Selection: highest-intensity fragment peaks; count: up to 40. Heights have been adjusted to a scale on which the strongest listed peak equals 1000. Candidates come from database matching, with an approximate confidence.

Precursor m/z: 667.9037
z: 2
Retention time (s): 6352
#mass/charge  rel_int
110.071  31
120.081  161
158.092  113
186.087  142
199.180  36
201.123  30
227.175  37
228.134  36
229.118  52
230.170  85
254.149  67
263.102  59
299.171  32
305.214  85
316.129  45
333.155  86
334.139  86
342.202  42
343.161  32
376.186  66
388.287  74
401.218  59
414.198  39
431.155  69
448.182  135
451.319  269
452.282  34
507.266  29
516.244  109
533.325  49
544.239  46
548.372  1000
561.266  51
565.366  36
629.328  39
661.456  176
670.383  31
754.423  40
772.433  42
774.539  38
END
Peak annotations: 451.319: y1 +K(+304.21); 548.372: y2 +P; 661.456: y3 +L; 774.539: y4 +L; 186.087: b2 +NA; 333.155: b3 +F; 448.182: b4 +D; 561.266: b5 +L; 316.129: b3-NH3; 431.155: b4-NH3; 544.239: b5-NH3; 158.092: a2; 199.180: internal LL-CO; 201.123: internal DL-CO; 227.175: internal LL; 229.118: internal DL; 263.102: internal FD; 334.139: internal AFD; 342.202: internal DLL; 376.186: internal FDL; 120.081: immonium F; 305.214: tag ion
Call: NAFDLLLPK(+304.21), 99%
PTMs: a TMTpro tag on K9
Calculated monoisotopic mass: 1333.7930 Da
Precursor error: -0.1 ppm
Bonds covered: 7 of 8
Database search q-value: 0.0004
Observed mass: 1333.793 Da

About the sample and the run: Source organism: Mus musculus. Conditions of this sample: material: chondrocytes; extract: total protein (unenriched); fraction: 10. The digestion used trypsin. Run on Orbitrap Fusion Lumos.